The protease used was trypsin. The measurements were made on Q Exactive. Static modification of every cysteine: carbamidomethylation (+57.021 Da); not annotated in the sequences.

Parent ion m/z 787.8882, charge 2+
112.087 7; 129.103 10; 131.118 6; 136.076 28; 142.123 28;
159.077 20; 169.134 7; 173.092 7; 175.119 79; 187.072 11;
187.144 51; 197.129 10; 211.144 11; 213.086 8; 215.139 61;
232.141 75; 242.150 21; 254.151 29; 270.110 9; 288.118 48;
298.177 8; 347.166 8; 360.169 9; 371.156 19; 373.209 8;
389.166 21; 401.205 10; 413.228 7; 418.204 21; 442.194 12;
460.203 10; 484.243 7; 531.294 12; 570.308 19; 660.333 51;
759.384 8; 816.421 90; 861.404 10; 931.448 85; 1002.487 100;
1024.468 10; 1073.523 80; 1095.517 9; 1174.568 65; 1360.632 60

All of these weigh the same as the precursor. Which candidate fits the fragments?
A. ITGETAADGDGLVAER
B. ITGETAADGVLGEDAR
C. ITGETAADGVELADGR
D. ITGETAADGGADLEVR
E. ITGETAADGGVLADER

Option C: ITGETAADGVELADGR.

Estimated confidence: 99%
Fragment assignments: 112.087 is Imm-R-NH3, 159.077 is internal TG, 173.092 is internal TA, 175.119 is y1, 187.072 is internal GE, 187.144 is a2, 197.129 is b2-H2O, 215.139 is b2, 232.141 is y2, 254.151 is b3-H2O, 270.110 is internal TGE-H2O, 288.118 is internal TGE, 347.166 is y3, 373.209 is a4, 389.166 is internal TGET, 401.205 is b4, 418.204 is y4, 484.243 is b5-H2O, 531.294 is y5, 660.333 is y6, 816.421 is y8, 931.448 is y9, 1002.487 is y10, 1073.523 is y11, 1174.568 is y12, 1360.632 is y14